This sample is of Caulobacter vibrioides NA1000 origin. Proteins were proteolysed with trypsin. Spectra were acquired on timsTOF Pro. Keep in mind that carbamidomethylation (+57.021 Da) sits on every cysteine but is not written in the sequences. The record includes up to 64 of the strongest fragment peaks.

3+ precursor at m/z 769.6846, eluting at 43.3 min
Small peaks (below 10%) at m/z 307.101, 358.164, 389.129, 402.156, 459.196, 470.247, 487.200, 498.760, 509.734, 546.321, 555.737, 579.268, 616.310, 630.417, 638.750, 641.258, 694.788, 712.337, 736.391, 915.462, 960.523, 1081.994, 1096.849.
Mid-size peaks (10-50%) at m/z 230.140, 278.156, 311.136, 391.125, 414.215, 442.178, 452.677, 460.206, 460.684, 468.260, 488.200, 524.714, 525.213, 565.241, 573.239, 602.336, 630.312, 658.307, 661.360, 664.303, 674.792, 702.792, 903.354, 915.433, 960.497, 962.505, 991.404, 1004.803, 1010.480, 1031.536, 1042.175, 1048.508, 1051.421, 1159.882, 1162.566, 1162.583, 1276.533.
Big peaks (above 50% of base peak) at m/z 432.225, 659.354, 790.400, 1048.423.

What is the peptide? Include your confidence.
#1 QAQMM[Oxidation]QDAAGPMAGLMGGLPGMK [0.95]

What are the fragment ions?
y2: 278.156
b3-NH3: 311.136
y4: 432.225
b4-NH3: 442.178
b4: 459.196
int. PMAGL: 470.247
y6: 602.336
y13++: 630.312
y7: 659.354
y8: 790.400
y10: 960.497
b9: 991.404
y11: 1031.536
b10: 1048.423
y12: 1162.583
b12: 1276.533

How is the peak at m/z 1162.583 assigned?
At m/z 1162.583: y12, corresponding to the last 12 residues (MAGLMGGLPGMK), charge 1+.

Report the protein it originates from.
Nucleoid-associated protein CCNA_00269 (CCNA_00269, B8GYD9), residues 86 to 108.